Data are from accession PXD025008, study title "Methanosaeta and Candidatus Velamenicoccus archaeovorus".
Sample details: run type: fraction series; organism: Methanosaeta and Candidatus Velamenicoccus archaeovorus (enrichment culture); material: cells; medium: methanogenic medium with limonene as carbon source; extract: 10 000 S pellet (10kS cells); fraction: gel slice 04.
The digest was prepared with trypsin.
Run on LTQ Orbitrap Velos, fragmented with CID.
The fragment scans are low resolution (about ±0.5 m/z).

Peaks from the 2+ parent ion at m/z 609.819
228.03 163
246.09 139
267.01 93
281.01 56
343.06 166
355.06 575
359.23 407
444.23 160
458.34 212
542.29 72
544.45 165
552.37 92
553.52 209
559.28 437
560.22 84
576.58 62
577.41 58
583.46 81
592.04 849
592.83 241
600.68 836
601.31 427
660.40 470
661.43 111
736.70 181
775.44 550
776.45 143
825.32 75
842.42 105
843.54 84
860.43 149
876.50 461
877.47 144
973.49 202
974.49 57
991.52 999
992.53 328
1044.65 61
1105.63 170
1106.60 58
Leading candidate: INDTDTTVLAR (prob. 99%)
Modified residues: none
Formula: C50H87N15O20
Monoisotopic mass: 1217.6252 Da
Backbone bonds with an ion: 9 of 10
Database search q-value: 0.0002
Observed mass: 1217.623 Da
Assignments:
- b2, 228.03
- y2, 246.09
- b3, 343.06
- y3, 359.23
- b4, 444.23
- y4, 458.34
- y10-H2O^2+, 544.45
- y10^2+, 553.52
- y5 or b5, 559.28
- parent-H2O^2+, 600.68
- y6, 660.40
- y6 iso1, 661.43
- y7, 775.44
- y7 iso1, 776.45
- b8-H2O, 842.42
- b8, 860.43
- y8, 876.50
- y8 iso1, 877.47
- b9, 973.49
- y9, 991.52
- y9 iso1, 992.53
- b10, 1044.65
- y10, 1105.63
- y10 iso1, 1106.60